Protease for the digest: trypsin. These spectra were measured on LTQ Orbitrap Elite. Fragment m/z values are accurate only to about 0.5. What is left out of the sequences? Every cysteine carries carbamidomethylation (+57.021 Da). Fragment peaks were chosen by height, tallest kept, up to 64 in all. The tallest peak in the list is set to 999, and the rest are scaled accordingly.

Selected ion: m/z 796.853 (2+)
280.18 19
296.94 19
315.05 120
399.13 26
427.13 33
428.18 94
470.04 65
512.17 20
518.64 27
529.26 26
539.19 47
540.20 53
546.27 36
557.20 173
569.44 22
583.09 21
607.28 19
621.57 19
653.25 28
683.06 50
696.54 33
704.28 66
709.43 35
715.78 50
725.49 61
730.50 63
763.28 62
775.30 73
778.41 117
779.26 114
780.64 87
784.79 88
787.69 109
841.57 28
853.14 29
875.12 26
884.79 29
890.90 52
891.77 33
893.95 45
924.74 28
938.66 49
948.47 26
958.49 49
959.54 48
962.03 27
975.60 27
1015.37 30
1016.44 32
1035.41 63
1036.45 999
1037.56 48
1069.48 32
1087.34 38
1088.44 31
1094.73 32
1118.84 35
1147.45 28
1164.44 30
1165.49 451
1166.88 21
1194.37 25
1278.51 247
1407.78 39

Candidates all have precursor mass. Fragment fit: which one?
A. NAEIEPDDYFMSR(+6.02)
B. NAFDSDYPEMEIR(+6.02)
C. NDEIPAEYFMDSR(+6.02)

Option A.

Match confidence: 99%
Fragment matches: {"y3 +MSR(+6.02)": 399.13, "y4 +F": 546.27, "y5 +Y": 709.43, "y8 +PDD": 1036.45, "y8^2": 518.64, "y9 +E": 1165.49, "y10 +I": 1278.51, "y11^2 +E": 704.28, "b3 +NAE": 315.05, "b4 +I": 428.18, "b5 +E": 557.20, "b10": 1194.37, "y9-18": 1147.45, "b5-18": 539.19, "b5-17": 540.20, "parent-18^2": 787.69, "y8 M+1": 1037.56}